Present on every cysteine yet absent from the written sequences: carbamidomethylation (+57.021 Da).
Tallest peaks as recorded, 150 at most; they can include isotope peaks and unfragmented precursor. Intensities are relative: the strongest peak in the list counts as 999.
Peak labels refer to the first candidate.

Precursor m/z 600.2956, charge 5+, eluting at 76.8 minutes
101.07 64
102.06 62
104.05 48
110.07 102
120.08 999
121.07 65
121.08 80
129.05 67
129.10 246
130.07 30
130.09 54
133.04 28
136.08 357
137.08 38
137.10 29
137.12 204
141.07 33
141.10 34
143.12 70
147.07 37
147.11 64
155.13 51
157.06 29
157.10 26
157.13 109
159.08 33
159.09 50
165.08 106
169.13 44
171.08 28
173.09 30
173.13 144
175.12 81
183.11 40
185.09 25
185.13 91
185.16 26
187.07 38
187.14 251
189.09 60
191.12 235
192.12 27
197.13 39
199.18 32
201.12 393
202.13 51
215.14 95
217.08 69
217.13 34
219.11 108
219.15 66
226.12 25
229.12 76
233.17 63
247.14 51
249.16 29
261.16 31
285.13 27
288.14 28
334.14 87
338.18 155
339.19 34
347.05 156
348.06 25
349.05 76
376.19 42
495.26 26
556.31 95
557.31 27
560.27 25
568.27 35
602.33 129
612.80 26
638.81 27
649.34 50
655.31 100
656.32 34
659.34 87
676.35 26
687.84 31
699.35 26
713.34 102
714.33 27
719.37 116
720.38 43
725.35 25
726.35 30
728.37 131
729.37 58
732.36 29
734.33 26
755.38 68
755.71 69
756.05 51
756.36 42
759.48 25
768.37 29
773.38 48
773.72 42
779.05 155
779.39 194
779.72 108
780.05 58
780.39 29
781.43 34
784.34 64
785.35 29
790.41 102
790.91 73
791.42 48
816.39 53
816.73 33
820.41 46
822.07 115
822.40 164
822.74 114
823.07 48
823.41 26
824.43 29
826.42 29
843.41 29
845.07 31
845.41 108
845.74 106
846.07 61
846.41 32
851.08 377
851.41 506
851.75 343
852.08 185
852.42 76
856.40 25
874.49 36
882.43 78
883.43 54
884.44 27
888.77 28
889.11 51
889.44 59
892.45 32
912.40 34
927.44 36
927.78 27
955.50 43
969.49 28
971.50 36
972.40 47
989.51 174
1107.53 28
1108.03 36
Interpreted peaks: 175.12 (y1 +R) | 338.18 (y2 +Y) | 568.27 (y4 +TE) | 655.31 (y5 +S) | 784.34 (y6 +E) | 912.40 (y7 +Q) | 790.41 (y13²⁺) | 755.38 (y19³⁺) | 779.05 (y20³⁺ +A) | 822.07 (y21³⁺ +E) | 851.08 (y22³⁺ +S) | 888.77 (y23³⁺ +L) | 219.11 (b2 +FA) | 334.14 (b3 +D) | 734.33 (b7) | 191.12 (a2) | 101.07 (Q immonium) | 102.06 (E immonium) | 120.08 (F immonium) | 136.08 (Y immonium) | 121.08 (F immonium iso1) | 137.08 (Y immonium iso1) | 192.12 (a2 iso1) | 339.19 (y2 iso1) | 755.71 (y19³⁺ iso1) | 756.05 (y19³⁺ iso2) | 779.39 (y20³⁺ iso1) | 779.72 (y20³⁺ iso2) | 780.05 (y20³⁺ iso3) | 785.35 (y6 iso1) | 790.91 (y13²⁺ iso1) | 791.42 (y13²⁺ iso2) | 822.40 (y21³⁺ iso1) | 822.74 (y21³⁺ iso2) | 823.07 (y21³⁺ iso3) | 851.41 (y22³⁺ iso1) | 851.75 (y22³⁺ iso2) | 852.08 (y22³⁺ iso3) | 889.11 (y23³⁺ iso1) | 889.44 (y23³⁺ iso2)
Candidates:
1) FADLSEAANRNNDALRQAKQESTEYR - 99%
Modified residues: none
Mass error: +2.7 ppm
Matched intensity: 46%
Protein's organism: Homo sapiens
Neutral mass: 2996.442 Da

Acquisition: In terms of species, the sample is from Homo sapiens. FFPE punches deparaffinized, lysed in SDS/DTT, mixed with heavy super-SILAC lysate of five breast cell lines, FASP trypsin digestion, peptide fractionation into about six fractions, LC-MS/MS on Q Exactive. Sample details: material: breast tumour tissue (FFPE) spiked with super-SILAC mix. Digestion protease: trypsin. Spectra were acquired by HCD fragmentation.